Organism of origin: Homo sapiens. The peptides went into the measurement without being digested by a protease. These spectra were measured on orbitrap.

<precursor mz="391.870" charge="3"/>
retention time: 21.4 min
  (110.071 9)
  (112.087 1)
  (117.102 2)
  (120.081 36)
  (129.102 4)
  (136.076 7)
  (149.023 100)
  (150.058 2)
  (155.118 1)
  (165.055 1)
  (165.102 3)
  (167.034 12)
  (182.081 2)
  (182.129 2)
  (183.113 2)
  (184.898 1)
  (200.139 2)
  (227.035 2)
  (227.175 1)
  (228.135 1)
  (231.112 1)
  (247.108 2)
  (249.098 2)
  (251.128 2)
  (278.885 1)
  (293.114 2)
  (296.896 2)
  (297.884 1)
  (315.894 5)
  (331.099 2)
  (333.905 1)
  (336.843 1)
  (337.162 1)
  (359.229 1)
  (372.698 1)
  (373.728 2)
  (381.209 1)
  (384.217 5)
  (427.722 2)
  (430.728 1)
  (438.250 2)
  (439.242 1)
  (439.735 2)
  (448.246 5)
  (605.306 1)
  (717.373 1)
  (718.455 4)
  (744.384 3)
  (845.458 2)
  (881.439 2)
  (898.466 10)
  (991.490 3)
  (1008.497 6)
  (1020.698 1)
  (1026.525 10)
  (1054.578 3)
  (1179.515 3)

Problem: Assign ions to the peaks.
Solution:
150.06 → y1 +M
605.31 → y5
381.21 → y6^2 +R
898.47 → y7 +H
1026.53 → y8 +Q
427.72 → b6^2
744.38 → y6-17
372.70 → y6-17^2
881.44 → y7-17
110.07 → immonium H
112.09 → immonium R-17
120.08 → immonium F

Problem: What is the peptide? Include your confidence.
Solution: {"FQHRERVAM": "secure"}

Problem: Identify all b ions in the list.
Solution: b6.

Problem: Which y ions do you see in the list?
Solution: y1, y5, y6, y7 and y8.

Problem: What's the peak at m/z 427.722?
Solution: The m/z 427.722 peak is b6^2, meaning the first 6 residues (FQHRER), charge 2+.

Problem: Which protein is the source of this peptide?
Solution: Protein jagunal homolog 1 (JAGN1, Q8N5M9), residues 17 to 25.